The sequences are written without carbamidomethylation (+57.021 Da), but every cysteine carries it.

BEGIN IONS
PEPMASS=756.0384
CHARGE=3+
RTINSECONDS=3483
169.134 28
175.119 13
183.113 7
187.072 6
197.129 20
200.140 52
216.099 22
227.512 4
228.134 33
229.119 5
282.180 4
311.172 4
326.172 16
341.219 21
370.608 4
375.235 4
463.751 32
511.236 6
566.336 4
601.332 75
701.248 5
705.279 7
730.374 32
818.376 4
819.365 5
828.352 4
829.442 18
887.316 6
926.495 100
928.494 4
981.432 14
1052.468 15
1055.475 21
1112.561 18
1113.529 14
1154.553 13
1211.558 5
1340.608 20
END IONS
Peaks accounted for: 175.119 is y1 +R; 375.235 is y3 +TV; 601.332 is y5 +PE; 730.374 is y6 +E; 829.442 is y7 +V; 926.495 is y8 +P; 463.751 is y8^2+; 1112.561 is y10 +GE; 228.134 is b2 +NL; 341.219 is b3 +I; 1055.475 is b9; 1154.553 is b10 +V; 1211.558 is b11 +G; 1340.608 is b12 +E; 981.432 is b8-NH3; 200.140 is a2; 169.134 is internal PV-CO; 187.072 is internal GE; 197.129 is internal PV; 229.119 is internal VE; 326.172 is internal EPV
Leading candidate: NLILSHCCGVGEPVEPETVR
Chance of being right: 99%
Other possibilities: none in contention
Modified residues: only the fixed ones | Chemical formula: C95H156N28O32S2 | Precursor error: +2.3 ppm | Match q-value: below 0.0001 | Source protein: Histidine ammonia-lyase (hutH, A1AZX9) | Observed mass: 2265.093 Da | Residues whose order the peaks leave open: N1-L2, L4-G9, P16-E17, T18-V19

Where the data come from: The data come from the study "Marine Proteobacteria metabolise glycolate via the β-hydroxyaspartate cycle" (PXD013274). Sample from Paracoccus denitrificans PD1222. Conditions of this sample: strain: PD1222; material: cells; time: mid-exponential phase; extract: SDS lysate, tryptic peptides (SP3). Cleaved with trypsin. Acquired on Q Exactive.